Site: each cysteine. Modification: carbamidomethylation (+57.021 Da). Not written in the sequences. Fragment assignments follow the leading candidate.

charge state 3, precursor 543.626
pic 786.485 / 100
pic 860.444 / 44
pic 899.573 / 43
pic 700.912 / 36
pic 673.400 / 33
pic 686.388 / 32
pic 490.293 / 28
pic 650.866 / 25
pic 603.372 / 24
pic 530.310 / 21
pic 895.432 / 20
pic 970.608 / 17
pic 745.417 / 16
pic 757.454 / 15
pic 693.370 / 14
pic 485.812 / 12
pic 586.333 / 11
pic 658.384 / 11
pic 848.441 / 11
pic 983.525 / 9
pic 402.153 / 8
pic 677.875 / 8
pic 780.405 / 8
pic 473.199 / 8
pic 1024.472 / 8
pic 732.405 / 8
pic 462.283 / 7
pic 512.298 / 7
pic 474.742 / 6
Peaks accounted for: y5 673.40, y6 +L 786.49, y7 +I 899.57, y8 +A 970.61, y8^2 485.81, y11^2 +TDN 650.87, y12^2 +A 686.39, y12-17^2 677.88
Top candidate: EQATDNAILEQIRK (confidence 0.90)
Mods: none | Molecular formula: C68H117N21O25 | Share of listed intensity explained: 46%
Probably mixed in: RAYVLEDSYNQLR, charge 3, m/z 542.95; its peaks: y4 530.31, y5 693.37, b6 732.41, y6 780.41, y7 895.43, y8 1024.47

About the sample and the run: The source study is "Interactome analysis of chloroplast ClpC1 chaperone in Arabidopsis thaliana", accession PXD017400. The sample comes from Arabidopsis thaliana. Experimental condition: material: rosette leaf, StrepTactin affinity eluate. Proteins were cut into peptides with trypsin. The mass spectrometer was Q Exactive.